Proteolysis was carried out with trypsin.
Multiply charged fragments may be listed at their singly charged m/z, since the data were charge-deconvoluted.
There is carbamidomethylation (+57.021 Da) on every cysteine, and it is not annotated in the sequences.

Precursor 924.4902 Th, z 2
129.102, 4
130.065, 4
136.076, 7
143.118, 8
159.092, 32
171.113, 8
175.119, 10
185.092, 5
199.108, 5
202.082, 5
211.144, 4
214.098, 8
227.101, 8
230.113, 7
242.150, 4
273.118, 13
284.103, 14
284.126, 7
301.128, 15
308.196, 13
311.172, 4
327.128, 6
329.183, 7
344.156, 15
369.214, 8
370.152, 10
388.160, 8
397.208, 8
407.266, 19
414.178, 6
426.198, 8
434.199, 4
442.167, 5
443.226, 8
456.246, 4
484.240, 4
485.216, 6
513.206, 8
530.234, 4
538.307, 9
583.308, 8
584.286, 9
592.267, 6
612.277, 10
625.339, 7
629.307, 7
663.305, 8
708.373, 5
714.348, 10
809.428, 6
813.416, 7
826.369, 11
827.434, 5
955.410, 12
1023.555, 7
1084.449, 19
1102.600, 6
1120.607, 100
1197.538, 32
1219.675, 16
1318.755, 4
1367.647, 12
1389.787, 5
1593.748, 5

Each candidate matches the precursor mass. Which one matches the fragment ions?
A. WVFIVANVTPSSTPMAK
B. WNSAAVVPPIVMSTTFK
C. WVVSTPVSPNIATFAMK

Select B (WNSAAVVPPIVMSTTFK). The number of matched b and y ions is 1 for A, 12 for B and 0 for C.

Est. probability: 99%
Fragment matches: {"129.10": "y1-H2O", "143.12": "int AV-CO", "159.09": "imm W", "171.11": "int AV", "202.08": "int NS", "211.14": "int PI", "230.11": "int SAA", "242.15": "int AAV", "273.12": "int NSA", "284.10": "b2-NH3", "301.13": "b2", "308.20": "int PPI", "329.18": "int SAAV", "344.16": "int NSAA", "370.15": "b3-H2O", "388.16": "b3", "407.27": "int VPPI", "442.17": "b4-NH3", "513.21": "b5-NH3", "530.23": "b5", "538.31": "int PPIVM", "583.31": "y5", "612.28": "b6-NH3", "625.34": "int PPIVMS", "629.31": "b6", "714.35": "y6", "813.42": "y7", "1023.56": "y9", "1102.60": "y10-H2O", "1120.61": "y10", "1219.68": "y11", "1318.76": "y12", "1389.79": "y13"}